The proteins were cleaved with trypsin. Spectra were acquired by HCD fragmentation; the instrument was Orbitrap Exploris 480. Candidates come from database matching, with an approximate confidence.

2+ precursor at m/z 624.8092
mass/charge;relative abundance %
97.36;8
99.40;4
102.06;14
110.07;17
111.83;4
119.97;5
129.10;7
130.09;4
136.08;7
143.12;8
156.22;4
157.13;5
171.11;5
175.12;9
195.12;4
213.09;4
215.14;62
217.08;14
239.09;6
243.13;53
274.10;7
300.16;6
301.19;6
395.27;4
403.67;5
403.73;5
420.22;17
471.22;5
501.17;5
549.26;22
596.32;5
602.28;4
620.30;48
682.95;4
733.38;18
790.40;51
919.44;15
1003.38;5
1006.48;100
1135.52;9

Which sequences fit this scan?
IESEGLAETSGR
Posterior probability: 0.99

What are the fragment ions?
102.06,immonium E
143.12,GL-CO internal
171.11,GL internal
175.12,y1
215.14,a2
217.08,ES internal
243.13,b2
274.10,SEG internal
300.16,EGL internal
420.22,y4
549.26,y5
620.30,y6
733.38,y7
790.40,y8
1006.48,y10
1135.52,y11

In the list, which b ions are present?
b2.

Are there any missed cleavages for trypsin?
Missed sites: 0.

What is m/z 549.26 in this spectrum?
The peak at m/z 549.26 comes from y5, that is, the last 5 residues (ETSGR), charge 1+.